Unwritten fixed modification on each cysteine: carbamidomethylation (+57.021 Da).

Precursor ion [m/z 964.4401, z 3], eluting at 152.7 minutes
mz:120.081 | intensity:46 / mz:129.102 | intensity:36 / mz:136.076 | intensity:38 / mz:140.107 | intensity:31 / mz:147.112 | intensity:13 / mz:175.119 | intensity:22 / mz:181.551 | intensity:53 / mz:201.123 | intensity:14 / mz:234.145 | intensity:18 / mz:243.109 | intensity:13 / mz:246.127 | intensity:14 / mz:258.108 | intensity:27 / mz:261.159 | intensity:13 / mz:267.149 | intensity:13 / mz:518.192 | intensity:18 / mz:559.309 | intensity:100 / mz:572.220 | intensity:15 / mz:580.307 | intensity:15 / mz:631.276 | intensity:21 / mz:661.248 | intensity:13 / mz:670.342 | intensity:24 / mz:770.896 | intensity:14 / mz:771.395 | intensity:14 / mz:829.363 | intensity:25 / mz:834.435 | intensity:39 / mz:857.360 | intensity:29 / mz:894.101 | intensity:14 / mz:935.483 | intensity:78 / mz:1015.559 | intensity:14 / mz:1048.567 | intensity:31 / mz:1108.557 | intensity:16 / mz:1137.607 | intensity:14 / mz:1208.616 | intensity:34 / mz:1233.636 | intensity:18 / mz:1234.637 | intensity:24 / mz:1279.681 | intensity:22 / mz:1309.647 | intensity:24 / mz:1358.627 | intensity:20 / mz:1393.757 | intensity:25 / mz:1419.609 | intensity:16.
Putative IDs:
1) AGEMELKPFN(deam)GEDYTCITFQPDLSK (0.90)
Modified residues: deamidation on N10
Monoisotopic mass: 2890.3041 Da
Mass error: -2.0 ppm
Matched intensity: 54%
Backbone bonds with an ion: 11 of 24
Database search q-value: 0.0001
Protein: DNA topoisomerase 2-alpha (TOP2A, P11388)
Protein positions: 201-225
Protein's organism: Homo sapiens
Neutral mass: 2890.298 Da
Residues the ladder does not order: A1-E3, M4-E5, K7-D13, T15-C16, F19-Q20, P21-L23
Fragment ions: 147.112 y1; 234.145 y2; 559.309 y5; 834.435 y7; 935.483 y8; 1048.567 y9; 1309.647 y11; 258.108 b3; 518.192 b5; 631.276 b6; 1419.609 b13; 129.102 y1-H2O; 670.342 y6-NH3; 201.123 internal-LS; 661.248 internal-PFN(deam)GED; 120.081 imm(F); 136.076 imm(Y)

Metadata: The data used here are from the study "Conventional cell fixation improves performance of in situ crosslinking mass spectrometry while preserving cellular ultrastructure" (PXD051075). The study's record names Escherichia coli and Homo sapiens. Sample details: strain: A549; material: cells; treatment: 4% formaldehyde fixation; dose: 1 mM labeling reagent; time: 30 min labeling; medium: Ham's F-12K with 10% FBS. The protease used was trypsin. The mass spectrometer used was Orbitrap Eclipse, with HCD as the fragmentation method.